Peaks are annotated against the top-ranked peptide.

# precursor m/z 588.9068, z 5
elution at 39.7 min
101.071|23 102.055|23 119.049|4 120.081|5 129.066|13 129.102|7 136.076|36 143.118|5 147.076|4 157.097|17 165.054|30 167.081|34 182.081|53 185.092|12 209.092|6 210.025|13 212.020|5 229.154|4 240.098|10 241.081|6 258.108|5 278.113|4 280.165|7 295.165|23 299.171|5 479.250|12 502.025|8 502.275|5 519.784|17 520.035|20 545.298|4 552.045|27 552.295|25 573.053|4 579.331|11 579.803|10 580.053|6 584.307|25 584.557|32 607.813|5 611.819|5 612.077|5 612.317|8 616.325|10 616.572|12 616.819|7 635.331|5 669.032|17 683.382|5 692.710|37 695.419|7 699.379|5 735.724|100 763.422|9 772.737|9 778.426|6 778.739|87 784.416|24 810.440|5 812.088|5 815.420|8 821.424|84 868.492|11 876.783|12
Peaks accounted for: {"y1 +Y": 182.081, "y2 +L": 295.165, "y4 +PS": 479.250, "b6": 695.419, "b7 +D": 810.440, "b11 2+": 635.331, "b12 2+ +K": 699.379, "b13 2+ +K": 763.422, "b15 2+ +PL": 868.492, "b15 3+": 579.331, "b18 3+ +PGN[Deamidated]": 669.032, "b19 3+ +A": 692.710, "b20 3+ +E": 735.724, "b21 3+ +E": 778.739, "b22 3+ +Q": 821.424, "internal-PS-CO": 157.097, "internal-PS-H2O": 167.081, "internal-PS": 185.092, "internal-EQ-H2O": 240.098, "internal-EQ": 258.108, "Q immonium": 101.071, "E immonium": 102.055, "Y immonium": 136.076}
ID: IARKPEDRSSEKKPLPGN[Deamidated]AEEQPSLY (70%); else IARKPEDRSSEKKPLPGNAEEQ[Deamidated]PSLY (15%); else IARKPEDRSSEKKPLPGNAEEQPSLY picked at isotope +1 (5%)
Protein match: Novel acetylcholine receptor chaperone (TMEM35A, Q53FP2); Species: Homo sapiens

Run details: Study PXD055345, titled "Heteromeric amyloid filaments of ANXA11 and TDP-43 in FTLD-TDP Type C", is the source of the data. The sample was obtained from Homo sapiens. The sample: material: prefrontal cortex, sarkosyl-insoluble filament extract; clinical group: FTLD-TDP type C; extract: sarkosyl-insoluble, chymotrypsin digest; fraction: 2. The digest was prepared with chymotrypsin. The fragmentation method was HCD, and the measurements were made on Q Exactive Plus.